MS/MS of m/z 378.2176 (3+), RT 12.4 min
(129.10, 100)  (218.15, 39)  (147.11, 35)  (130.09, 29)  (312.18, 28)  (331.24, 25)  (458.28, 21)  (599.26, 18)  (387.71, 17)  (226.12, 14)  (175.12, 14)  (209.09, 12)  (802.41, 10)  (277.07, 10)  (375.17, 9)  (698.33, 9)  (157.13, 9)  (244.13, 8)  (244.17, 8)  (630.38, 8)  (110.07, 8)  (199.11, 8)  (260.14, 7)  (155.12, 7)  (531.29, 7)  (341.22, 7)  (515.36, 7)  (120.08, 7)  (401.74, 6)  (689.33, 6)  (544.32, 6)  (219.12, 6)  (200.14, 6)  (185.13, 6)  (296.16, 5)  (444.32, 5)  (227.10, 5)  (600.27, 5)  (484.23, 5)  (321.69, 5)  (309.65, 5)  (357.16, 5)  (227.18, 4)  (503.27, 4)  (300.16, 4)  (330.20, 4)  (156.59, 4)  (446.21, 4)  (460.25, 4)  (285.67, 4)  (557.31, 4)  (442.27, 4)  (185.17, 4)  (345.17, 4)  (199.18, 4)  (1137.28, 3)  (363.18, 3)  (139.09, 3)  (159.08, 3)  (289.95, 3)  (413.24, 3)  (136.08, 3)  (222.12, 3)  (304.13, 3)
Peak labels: 147.11: y1 +K; 218.15: y2 +A; 331.24: y3 +I; 444.32: y4 +I; 515.36: y5 +A; 630.38: y6 +D; 244.13: b2 +DK; 375.17: b3 +M; 503.27: b4 +K; 309.65: b5^2 +D; 689.33: b6 +A; 345.17: b6^2; 802.41: b7 +I; 129.10: y1-18; 130.09: y1-17; 200.14: y2-18; 226.12: b2-18; 227.10: b2-17; 357.16: b3-18; 600.27: b5-18; 413.24: internal DAII; 446.21: internal MKDA
Best match: DKMKDAIIAK (0.99)
Chemical formula: C49H89N13O15S
Theoretical neutral mass: 1131.6322 Da
Error: -1.1 ppm
Bond coverage: 8 of 9
Protein's organism: Homo sapiens
Neutral mass: 1131.631 Da
Order taken from the database: D1-K2

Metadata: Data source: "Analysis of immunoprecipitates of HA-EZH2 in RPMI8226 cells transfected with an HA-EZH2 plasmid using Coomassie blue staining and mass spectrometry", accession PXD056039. The sample derives from Homo sapiens. Recorded for this sample: strain: RPMI8226; material: myeloma cell line immunoprecipitate; genotype: transfected with HA-EZH2 plasmid; treatment: anti-HA immunoprecipitation (bait HA-EZH2); extract: anti-HA immunoprecipitate, SDS-PAGE gel band, trypsin digest. Protein digestion was performed with trypsin. How were the spectra acquired? On LTQ Orbitrap, using HCD.